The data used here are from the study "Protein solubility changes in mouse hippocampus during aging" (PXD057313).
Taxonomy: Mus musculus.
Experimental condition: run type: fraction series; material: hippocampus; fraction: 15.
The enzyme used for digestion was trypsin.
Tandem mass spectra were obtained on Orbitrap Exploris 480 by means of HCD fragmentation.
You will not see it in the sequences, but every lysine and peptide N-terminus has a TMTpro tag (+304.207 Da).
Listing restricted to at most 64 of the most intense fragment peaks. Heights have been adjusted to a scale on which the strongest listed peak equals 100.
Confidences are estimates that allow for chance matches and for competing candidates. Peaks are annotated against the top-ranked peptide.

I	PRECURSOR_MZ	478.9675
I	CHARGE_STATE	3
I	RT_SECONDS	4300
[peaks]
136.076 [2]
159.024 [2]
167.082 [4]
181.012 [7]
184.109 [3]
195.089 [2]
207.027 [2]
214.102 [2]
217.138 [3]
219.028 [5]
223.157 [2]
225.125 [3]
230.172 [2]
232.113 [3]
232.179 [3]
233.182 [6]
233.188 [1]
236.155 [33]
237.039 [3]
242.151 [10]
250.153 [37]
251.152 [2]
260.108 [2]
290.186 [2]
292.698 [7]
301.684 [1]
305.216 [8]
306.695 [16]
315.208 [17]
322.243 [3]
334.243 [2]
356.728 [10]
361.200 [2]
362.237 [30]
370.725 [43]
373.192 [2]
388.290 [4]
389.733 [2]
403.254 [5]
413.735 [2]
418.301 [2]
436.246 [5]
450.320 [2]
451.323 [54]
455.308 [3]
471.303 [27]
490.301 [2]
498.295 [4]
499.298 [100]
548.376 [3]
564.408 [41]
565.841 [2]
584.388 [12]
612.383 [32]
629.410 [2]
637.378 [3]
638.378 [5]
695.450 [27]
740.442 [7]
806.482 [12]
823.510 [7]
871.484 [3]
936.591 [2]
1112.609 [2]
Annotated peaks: 451.32 is y_1; 564.41 is y_2; 695.45 is y_3; 823.51 is y_4; 936.59 is y_5; 362.24 is b_1; 499.30 is b_2; 250.15 is b_2++; 612.38 is b_3; 306.70 is b_3++; 740.44 is b_4; 370.73 is b_4++; 871.48 is b_5; 436.25 is b_5++; 806.48 is y_4-NH3; 334.24 is a_1; 471.30 is a_2; 584.39 is a_3; 223.16 is internal-HL-CO; 232.11 is internal-QM-CO; 242.15 is internal-LQ; 251.15 is internal-HL; 260.11 is internal-QM; 373.19 is internal-LQM; 305.22 is tag ion
Rank 1: GHLQMLK
ID confidence: very high
Competing matches: nothing close
Mods: only the fixed ones; Chemical formula: C52[13C]14H113N13[15N]4O15S; Precursor mass error: +9.2 ppm; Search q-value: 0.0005; From protein: MKI67 FHA domain-interacting nucleolar phosphoprotein (Nifk, Q91VE6); Position in protein: 156-162; Organism: Mus musculus; Neutral mass: 1433.881 Da